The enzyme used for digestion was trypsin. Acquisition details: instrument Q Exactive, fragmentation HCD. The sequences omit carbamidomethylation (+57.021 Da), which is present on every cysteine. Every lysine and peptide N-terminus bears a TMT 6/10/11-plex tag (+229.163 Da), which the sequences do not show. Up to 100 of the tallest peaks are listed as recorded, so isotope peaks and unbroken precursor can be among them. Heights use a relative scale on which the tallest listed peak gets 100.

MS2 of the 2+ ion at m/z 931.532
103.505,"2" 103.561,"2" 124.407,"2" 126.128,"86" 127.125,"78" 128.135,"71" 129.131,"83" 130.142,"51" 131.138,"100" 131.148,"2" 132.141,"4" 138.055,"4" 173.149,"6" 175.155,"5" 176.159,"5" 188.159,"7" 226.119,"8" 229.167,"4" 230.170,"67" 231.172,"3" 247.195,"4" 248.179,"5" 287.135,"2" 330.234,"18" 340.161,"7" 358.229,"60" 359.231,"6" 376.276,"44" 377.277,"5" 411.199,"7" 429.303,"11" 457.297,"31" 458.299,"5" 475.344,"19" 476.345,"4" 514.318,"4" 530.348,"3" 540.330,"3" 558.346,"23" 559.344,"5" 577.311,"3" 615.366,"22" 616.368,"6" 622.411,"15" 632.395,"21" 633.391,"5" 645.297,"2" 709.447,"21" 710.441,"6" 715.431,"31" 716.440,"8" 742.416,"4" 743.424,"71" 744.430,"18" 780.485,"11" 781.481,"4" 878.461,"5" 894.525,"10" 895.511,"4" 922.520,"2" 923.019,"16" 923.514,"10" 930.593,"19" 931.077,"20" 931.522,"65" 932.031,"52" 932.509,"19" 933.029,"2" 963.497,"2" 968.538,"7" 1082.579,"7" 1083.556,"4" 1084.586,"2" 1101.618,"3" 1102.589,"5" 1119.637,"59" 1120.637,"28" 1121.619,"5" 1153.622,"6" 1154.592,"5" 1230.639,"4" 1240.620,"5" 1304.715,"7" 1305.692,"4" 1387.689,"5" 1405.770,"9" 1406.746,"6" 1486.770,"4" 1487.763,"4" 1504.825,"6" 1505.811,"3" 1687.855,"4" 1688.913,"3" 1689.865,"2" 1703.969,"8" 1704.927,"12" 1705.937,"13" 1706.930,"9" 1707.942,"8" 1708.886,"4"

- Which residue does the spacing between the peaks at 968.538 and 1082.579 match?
  The residue matching the gap of 114.041 is asparagine (N), residue mass 114.043.

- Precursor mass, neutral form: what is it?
  1861.049 Da, where the mass equals 2 times (m/z − 1.00728).

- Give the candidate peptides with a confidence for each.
  QVTGQPQNASFVK, almost certain

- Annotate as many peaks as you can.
  126.128 is tag reporter; 127.125 is tag reporter; 128.135 is tag reporter; 129.131 is tag reporter; 130.142 is tag reporter; 131.138 is tag reporter; 131.148 is tag reporter; 132.141 is tag reporter iso1; 226.119 is internal QP; 230.170 is tag ion; 231.172 is tag ion iso1; 287.135 is internal TGQ; 330.234 is a1; 340.161 is internal PQN; 358.229 is b1; 359.231 is b1 iso1; 376.276 is y1; 377.277 is y1 iso1; 411.199 is internal GQPQ; 429.303 is a2; 457.297 is b2; 458.299 is b2 iso1; 475.344 is y2; 476.345 is y2 iso1; 530.348 is a3; 540.330 is b3-H2O; 558.346 is b3; 559.344 is b3 iso1; 615.366 is b4; 616.368 is b4 iso1; 622.411 is y3; 645.297 is internal PQNASF; 709.447 is y4; 715.431 is a5; 716.440 is a5 iso1; 743.424 is b5; 744.430 is b5 iso1; 780.485 is y5; 894.525 is y6; 922.520 is p-H2O++; 923.019 is p-NH3++; 923.514 is p-NH3++ iso1; 968.538 is b7; 1082.579 is b8; 1101.618 is y8-H2O; 1119.637 is y8; 1120.637 is y8 iso1; 1153.622 is b9; 1304.715 is y10; 1405.770 is y11; 1504.825 is y12

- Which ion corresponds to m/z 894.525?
  The annotation at m/z 894.525 is y6, which stands for the last 6 residues (NASFVK), charge 1+.

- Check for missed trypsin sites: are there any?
  None present.

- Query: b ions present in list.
  b1, b2, b3, b4, b5, b7, b8 and b9.

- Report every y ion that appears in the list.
  y1, y2, y3, y4, y5, y6, y8, y10, y11 and y12.